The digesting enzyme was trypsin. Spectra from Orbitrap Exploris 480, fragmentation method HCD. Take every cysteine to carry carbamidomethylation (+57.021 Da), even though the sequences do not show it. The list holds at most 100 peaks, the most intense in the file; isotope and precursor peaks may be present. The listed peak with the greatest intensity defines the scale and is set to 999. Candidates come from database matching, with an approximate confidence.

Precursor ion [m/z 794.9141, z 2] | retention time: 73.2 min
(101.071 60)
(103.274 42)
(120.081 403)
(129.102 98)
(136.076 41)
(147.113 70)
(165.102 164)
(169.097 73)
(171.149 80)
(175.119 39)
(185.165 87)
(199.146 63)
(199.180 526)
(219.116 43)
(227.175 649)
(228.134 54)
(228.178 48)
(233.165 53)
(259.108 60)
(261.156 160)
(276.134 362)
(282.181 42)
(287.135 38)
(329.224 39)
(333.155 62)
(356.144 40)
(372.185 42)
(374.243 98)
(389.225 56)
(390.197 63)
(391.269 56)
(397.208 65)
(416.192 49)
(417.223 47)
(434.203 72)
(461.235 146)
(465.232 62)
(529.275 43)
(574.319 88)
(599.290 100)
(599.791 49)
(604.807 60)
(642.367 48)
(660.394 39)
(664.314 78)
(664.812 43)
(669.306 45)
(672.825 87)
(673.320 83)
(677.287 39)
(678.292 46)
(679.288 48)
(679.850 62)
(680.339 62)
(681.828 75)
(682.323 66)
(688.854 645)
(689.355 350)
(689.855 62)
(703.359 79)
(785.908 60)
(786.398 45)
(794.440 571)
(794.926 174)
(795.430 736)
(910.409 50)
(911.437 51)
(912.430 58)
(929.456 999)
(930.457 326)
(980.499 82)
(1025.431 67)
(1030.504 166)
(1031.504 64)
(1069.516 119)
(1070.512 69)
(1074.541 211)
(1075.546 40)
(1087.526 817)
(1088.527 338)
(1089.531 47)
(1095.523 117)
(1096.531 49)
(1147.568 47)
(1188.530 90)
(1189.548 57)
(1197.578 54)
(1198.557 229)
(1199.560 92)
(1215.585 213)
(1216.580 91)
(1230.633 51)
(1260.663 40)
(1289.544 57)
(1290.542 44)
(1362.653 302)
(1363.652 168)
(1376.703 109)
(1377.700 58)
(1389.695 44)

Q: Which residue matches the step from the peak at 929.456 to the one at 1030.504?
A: The residue mass of threonine (T) is 101.048, which matches the gap of 101.048.

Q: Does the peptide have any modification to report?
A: No, there is none to report.

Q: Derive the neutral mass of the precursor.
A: 1587.814 Da, obtained as 2 × (m/z − 1.00728).

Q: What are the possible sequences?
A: ILFQGTPEELAENK 0.99

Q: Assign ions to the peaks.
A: 101.071 [Q immonium], 120.081 [F immonium], 129.102 [y1-H2O], 147.113 [y1], 199.180 [a2], 227.175 [b2], 228.178 [b2 isotope], 261.156 [y2], 276.134 [internal FQ], 287.135 [internal QGT], 333.155 [internal FQG], 356.144 [internal PEE], 372.185 [y3-H2O], 374.243 [b3], 390.197 [y3], 434.203 [internal FQGT], 461.235 [y4], 465.232 [y8++], 574.319 [y5], 599.290 [y11-H2O++], 599.791 [y11-H2O++ isotope], 642.367 [b6-H2O], 669.306 [internal PEELAE], 672.825 [y12-H2O++], 681.828 [y12++], 682.323 [y12++ isotope], 703.359 [y6], 785.908 [p-H2O++], 786.398 [p-NH3++], 912.430 [y8-NH3], 929.456 [y8], 930.457 [y8 isotope], 1030.504 [y9], 1031.504 [y9 isotope], 1069.516 [y10-H2O], 1070.512 [y10-H2O isotope], 1087.526 [y10], 1088.527 [y10 isotope], 1089.531 [y10 2nd isotope], 1197.578 [y11-H2O], 1198.557 [y11-NH3], 1199.560 [y11-NH3 isotope], 1215.585 [y11], 1216.580 [y11 isotope], 1362.653 [y12], 1363.652 [y12 isotope]

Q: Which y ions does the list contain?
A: y1, y2, y3, y4, y5, y6, y8, y9, y10, y11 and y12.